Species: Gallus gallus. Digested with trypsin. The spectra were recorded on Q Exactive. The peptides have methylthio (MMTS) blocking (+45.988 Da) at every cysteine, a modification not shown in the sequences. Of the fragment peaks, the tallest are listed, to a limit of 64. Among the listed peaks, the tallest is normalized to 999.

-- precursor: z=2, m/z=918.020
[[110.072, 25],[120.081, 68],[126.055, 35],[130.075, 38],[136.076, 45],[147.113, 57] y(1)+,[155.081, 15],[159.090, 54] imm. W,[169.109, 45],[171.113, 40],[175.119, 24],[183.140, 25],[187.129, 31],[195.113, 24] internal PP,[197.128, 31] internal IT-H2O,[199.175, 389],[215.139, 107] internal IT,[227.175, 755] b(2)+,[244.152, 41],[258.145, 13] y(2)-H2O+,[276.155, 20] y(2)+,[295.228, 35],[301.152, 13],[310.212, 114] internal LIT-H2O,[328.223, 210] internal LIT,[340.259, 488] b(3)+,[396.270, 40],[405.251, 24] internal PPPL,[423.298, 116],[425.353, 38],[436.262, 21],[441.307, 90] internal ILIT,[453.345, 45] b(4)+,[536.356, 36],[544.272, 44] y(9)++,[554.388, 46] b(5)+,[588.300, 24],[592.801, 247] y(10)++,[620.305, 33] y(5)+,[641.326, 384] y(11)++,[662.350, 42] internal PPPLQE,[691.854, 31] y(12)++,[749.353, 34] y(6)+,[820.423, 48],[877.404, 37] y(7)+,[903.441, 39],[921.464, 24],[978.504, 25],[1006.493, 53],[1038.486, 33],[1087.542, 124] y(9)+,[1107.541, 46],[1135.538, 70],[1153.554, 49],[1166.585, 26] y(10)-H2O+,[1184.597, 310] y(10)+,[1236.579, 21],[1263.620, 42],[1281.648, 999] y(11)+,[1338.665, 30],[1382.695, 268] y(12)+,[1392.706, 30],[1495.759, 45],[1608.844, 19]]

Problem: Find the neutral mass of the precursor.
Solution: In daltons, 1834.025, from (m/z − 1.00728) × 2.

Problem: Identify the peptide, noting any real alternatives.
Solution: IILITPPPLQESAWEK (prob. 99%)

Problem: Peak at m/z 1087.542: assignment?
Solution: m/z 1087.542 represents y(9)+, namely the last 9 residues (PLQESAWEK), charge 1+.

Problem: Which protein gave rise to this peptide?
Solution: Isoamyl acetate-hydrolyzing esterase 1 homolog (IAH1, A0A8V0XIU4), residues 194 to 209.